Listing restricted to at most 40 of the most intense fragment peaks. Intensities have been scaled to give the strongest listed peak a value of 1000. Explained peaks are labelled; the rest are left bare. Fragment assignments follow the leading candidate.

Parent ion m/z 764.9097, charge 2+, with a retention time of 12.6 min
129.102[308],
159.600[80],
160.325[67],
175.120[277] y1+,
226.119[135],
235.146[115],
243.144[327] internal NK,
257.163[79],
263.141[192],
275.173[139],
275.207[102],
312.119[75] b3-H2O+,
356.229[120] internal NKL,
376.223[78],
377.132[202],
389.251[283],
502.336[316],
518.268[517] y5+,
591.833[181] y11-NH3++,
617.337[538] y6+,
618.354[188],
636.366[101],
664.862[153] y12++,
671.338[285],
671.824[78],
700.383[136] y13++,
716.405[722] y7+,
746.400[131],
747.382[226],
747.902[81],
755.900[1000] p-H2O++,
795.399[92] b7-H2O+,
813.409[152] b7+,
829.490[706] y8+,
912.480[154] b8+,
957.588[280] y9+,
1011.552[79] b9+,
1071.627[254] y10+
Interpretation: EAEQNKLVVGSQAR
Reliability: very high
Runners-up: -
Calculated mass: 1527.8005 Da
Precursor error: +2.8 ppm
Bonds covered: 9 of 13
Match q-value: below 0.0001
From protein: Urocanate hydratase (hutU, F0RD00)
Taxon: Cellulophaga lytica
Precursor neutral mass: 1527.805 Da

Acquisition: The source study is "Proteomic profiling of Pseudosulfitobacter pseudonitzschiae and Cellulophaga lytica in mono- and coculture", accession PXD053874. The study's record names Cellulophaga lytica and Pseudosulfitobacter pseudonitzschiae. Cells harvested from RMAR agar plates, lysed in SDS/DTT buffer by sonication, digested using protein aggregation capture on microparticles; nano-LC (nLC1000) Orbitrap Exploris 480 data-dependent MS/MS, label-free quantification with MaxQuant. Conditions of this sample: material: cells from agar colonies; medium: RMAR agar (1.2% agar). Peptides were generated by digestion with trypsin. Which instrument and fragmentation? Orbitrap Exploris 480 and HCD.